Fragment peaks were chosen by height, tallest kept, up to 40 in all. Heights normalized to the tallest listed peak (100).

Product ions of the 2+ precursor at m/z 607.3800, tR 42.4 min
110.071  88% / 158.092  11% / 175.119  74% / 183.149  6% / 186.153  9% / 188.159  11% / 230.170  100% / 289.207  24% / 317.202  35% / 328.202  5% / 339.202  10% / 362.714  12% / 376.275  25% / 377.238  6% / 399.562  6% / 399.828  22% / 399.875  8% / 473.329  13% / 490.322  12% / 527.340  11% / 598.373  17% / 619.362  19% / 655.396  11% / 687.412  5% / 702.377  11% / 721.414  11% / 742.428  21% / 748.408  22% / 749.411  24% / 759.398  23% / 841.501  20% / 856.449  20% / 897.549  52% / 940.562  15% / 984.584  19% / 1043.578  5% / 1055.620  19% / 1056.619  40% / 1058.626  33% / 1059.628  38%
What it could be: {"(tmt)-SPLQSVVVR": 0.99}
Mods: a TMT 6/10/11-plex tag on the N-terminus
Molecular formula: C51[13C]4H97N14[15N]O15
Precursor error: +5.1 ppm
Backbone bonds with an ion: 7 of 8
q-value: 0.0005
Precursor neutral mass: 1212.745 Da
Residues the ladder does not order: P2-L3
Peak labels: cleaved tag 230.170, y1+ 175.119, y8+ 897.549, b1+ 317.202, a1+ 289.207, b5+ 742.428, b6+ 841.501, precursor-H2O++ 598.373, b7+ 940.562, b4+ 655.396, y1-NH3+ 158.092, b3+ 527.340, int. PLQ 339.202, y6+ 687.412

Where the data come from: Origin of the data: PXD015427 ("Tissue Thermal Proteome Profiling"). Taxon: Rattus norvegicus. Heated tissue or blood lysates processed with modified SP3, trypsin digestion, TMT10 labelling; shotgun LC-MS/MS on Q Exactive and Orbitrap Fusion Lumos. Digest: trypsin. Dissociation method: HCD.